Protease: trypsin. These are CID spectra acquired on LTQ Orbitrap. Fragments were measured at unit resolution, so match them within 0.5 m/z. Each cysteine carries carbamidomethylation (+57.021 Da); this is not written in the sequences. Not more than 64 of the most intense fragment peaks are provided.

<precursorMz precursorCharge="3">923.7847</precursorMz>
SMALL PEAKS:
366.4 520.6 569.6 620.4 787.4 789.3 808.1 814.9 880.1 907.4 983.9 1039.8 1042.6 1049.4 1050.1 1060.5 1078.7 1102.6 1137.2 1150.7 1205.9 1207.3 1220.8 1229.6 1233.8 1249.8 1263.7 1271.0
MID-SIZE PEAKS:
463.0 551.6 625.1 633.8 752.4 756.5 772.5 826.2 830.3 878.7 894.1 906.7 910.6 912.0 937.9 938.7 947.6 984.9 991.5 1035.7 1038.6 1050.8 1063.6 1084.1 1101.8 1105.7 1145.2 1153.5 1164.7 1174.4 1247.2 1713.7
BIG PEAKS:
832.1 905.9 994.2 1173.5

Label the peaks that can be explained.
y(9) at 1038.6; y(10)(2+) at 569.6; y(13)(2+) at 756.5; y(14)(2+) at 830.3; y(15)(2+) at 894.1; y(16)(2+) at 937.9; y(17)(2+) at 994.2; y(19)(2+) at 1101.8; y(20)(2+) at 1145.2; y(21)(2+) at 1173.5; y(22)(2+) at 1247.2; y(22)(3+) at 832.1; y(8)-NH3 at 907.4; y(21)-H2O(2+) at 1164.7; b(14)-H2O(2+) at 808.1; b(15)-H2O at 1713.7; y(8)(2+) or b(4)-H2O at 463.0; y(9) 13C at 1039.8

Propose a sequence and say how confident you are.
EFFGSSQLSQFMDQVNPLSEITHK (firm, 99%)